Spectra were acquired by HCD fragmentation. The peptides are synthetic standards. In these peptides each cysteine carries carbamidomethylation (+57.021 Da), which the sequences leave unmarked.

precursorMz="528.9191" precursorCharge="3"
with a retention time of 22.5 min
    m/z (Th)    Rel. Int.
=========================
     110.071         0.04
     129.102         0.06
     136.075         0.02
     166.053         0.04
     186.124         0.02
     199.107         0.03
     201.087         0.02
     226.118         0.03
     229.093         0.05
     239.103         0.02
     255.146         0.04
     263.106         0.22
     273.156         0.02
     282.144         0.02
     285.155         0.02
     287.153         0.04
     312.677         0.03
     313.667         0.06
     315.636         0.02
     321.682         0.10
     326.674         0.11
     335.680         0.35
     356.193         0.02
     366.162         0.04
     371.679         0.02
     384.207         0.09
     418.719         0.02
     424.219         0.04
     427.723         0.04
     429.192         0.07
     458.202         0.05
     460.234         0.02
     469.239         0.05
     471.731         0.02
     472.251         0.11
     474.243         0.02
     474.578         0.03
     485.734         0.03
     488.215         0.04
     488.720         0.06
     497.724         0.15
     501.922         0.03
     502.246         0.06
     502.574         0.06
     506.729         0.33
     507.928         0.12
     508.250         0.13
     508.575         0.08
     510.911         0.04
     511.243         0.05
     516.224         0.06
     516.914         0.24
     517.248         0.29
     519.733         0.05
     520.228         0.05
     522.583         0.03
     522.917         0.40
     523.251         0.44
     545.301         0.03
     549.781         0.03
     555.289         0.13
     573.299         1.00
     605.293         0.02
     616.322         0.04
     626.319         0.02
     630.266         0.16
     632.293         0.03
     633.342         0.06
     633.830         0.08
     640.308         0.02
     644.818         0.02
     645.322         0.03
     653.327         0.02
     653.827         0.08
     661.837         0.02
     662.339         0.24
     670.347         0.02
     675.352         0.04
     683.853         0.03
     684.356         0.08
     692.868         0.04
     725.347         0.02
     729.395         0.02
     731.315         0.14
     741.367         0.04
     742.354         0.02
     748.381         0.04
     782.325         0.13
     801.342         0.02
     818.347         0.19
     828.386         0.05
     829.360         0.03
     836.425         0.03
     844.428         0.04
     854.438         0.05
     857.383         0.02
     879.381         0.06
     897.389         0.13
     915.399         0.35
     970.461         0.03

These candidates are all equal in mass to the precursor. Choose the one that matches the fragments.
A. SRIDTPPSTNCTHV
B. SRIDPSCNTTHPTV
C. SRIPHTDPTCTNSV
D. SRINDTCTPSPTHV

Answer: A

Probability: 99%
What each peak is:
110.07 → imm. H
199.11 → internal-TP
255.15 → y2+
282.14 → internal-PPS
287.15 → b5++
315.64 → y5++
326.67 → b6-H2O++
335.68 → b6++
356.19 → y3+
366.16 → y6++
384.21 → b7++
418.72 → b8-H2O++
427.72 → b8++
458.20 → y8++
469.24 → b9-H2O++
472.25 → b4+
497.72 → y9-H2O++
506.73 → y9++
516.22 → y4+
522.92 → parent-H2O+++
523.25 → parent-H2O+++ M+1
545.30 → a5+
555.29 → b5-H2O+
573.30 → b5+
630.27 → y5+
653.33 → b6-NH3+
670.35 → b6+
731.32 → y6+
818.35 → y7+
836.43 → b8-H2O+
854.44 → b8+
897.39 → y8-H2O+
915.40 → y8+